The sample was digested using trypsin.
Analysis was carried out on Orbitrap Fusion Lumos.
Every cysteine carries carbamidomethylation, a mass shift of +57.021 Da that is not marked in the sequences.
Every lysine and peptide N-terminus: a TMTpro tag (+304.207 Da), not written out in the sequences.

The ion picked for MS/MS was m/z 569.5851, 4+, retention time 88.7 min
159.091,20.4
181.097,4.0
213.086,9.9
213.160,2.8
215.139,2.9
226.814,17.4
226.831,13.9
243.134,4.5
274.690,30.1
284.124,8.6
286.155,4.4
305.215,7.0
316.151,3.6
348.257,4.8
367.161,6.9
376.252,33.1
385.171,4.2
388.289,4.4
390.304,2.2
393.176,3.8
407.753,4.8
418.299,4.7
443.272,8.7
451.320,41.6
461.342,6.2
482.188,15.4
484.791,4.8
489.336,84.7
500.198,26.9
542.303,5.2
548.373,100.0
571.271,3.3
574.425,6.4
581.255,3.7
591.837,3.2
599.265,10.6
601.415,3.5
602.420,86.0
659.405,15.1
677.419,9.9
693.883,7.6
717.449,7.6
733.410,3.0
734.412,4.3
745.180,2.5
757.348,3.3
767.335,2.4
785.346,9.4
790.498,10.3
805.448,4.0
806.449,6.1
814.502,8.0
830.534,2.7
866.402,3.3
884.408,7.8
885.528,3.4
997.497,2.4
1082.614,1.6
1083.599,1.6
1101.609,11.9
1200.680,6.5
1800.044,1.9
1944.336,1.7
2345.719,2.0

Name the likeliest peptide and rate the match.
ALLPDATDVWVIEPK, probability 99%

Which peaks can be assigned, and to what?
159.091 is W immonium; 213.086 is int(PD); 213.160 is int(VI); 215.139 is int(IE-CO); 243.134 is int(IE); 274.690 is y2++; 284.124 is int(PDA); 286.155 is int(VW); 305.215 is whole tag; 316.151 is int(TDV); 348.257 is a1+; 376.252 is b1+; 385.171 is int(PDAT); 451.320 is y1+; 461.342 is a2+; 489.336 is b2+; 500.198 is int(PDATD); 548.373 is y2+; 574.425 is a3+; 599.265 is int(PDATDV); 602.420 is b3+; 659.405 is y3-H2O+; 677.419 is y3+; 790.498 is y4+; 814.502 is b5+; 1083.599 is b8-H2O+; 1101.609 is b8+; 1200.680 is b9+

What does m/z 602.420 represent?
At m/z 602.420 the ion is b3+, which denotes the first 3 residues (ALL), charge 1+.

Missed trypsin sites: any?
No missed cleavages.